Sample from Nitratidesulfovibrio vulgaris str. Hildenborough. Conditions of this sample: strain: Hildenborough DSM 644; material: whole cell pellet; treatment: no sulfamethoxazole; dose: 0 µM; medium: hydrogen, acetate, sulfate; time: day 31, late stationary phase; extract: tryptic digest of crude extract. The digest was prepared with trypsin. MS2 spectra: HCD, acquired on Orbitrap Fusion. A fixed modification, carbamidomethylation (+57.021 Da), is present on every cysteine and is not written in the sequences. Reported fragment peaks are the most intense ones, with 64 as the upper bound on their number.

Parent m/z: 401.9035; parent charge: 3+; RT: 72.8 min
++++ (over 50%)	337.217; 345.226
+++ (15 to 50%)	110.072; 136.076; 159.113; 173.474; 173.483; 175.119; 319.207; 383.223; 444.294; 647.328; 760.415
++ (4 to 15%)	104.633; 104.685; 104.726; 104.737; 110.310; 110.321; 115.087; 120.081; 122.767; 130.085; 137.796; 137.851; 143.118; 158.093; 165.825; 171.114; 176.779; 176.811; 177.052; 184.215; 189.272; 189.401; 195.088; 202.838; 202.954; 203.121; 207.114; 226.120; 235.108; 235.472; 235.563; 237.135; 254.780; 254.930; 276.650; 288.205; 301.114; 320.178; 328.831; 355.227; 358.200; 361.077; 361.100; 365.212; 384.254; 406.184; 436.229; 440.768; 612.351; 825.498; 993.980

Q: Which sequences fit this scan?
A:
  AAVHGPNLVGLR | 0.99

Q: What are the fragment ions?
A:
| m/z | ion |
|---|---|
| 110.072 | imm(H) |
| 115.087 | a2+ |
| 158.093 | y1-NH3+ |
| 175.119 | y1+ |
| 288.205 | y2+ |
| 345.226 | y3+ |
| 406.184 | HGPN internal |
| 436.229 | b5+ |
| 444.294 | y4+ |
| 647.328 | b7+ |
| 760.415 | b8+ |
| 825.498 | y8+ |

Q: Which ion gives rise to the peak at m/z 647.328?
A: The peak at m/z 647.328 comes from b7+, that is, the first 7 residues (AAVHGPN), charge 1+.